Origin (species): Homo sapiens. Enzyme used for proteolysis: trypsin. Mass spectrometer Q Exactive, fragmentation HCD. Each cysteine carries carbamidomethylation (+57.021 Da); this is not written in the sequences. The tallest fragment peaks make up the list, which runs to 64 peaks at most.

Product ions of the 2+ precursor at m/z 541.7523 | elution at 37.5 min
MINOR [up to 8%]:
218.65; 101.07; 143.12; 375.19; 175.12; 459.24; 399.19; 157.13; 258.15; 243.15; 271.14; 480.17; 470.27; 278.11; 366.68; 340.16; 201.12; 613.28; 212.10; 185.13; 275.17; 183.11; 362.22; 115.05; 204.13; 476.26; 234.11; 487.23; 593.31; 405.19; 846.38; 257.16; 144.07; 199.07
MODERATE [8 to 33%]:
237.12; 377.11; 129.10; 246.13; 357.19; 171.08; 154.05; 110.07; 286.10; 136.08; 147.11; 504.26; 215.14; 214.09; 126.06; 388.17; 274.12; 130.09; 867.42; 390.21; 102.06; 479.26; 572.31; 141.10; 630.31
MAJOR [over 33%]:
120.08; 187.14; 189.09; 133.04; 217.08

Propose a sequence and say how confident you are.
1) SECINK[+114.0429]FA: high

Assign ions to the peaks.
imm E = 102.06, imm F = 120.08, imm C(cam) = 133.04, a2 = 189.09, b2-H2O = 199.07, b2 = 217.08, y2 = 237.12, b3 = 377.11, internal-CIN = 388.17, internal-INK[+114.0429] = 470.27, y3 = 479.26, internal-NK[+114.0429]F = 504.26, y4 = 593.31, internal-CINK[+114.0429] = 630.31, b6 = 846.38